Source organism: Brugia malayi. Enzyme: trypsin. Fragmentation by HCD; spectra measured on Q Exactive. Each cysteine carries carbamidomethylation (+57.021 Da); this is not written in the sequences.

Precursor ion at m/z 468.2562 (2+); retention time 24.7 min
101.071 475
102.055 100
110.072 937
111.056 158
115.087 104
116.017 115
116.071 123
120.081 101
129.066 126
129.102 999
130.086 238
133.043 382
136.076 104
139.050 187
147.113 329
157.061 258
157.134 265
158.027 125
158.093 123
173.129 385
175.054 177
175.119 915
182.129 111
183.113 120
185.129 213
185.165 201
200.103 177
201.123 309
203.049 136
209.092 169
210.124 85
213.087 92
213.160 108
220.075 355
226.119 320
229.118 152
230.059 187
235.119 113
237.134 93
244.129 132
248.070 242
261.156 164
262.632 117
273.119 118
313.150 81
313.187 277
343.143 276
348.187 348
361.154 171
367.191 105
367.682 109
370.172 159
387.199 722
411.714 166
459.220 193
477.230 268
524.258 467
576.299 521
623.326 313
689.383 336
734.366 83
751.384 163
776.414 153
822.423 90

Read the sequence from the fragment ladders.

Precursor: m/z 468.2562; charge: 2+; neutral mass: 934.498 Da.

We read the y series from the C-terminus, starting from water plus a proton (19.018):
y1 175.119: +156.101 = R
y3 387.199: +212.080 = a gap that could be D + P
y4 524.258: +137.059 = H
y5 623.326: +99.068 = V
y6 751.384: +128.058 = Q
y7 822.423: +71.039 = A
Subtract the last y ion from the whole peptide (MH+): 113.08 = L/I

b-ion series, N-terminus onward, starting at 1.007 (a proton):
b2 185.129: +184.122 = a gap that could be A + L/I
b3 313.187: +128.058 = Q

That gives LAQVH{212.080}R; these steps do not settle the rest. Each L may be isoleucine.

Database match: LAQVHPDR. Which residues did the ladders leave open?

PD weighs 212.080, for the gap of 212.080.
Total: 934.498 Da calculated, 934.498 Da from the precursor.

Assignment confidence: very high
Interpreted peaks:
Imm-Q 101.071
Imm-H 110.072
a2 157.134
y1-NH3 158.093
y1 175.119
b2 185.129
y4++ 262.632
y2-NH3 273.119
b3 313.187
y6-H2O++ 367.191
y6-NH3++ 367.682
y3-NH3 370.172
y3 387.199
y7++ 411.714
y4 524.258
y5 623.326
y6 751.384
y7 822.423
Probable co-eluting peptide: CSIVESNK, 2+, precursor 468.73. Ions: y1 147.113, b2 248.070, y2 261.156, y3 348.187, b3 361.154, y4 477.230, y5 576.299, y6 689.383, y7 776.414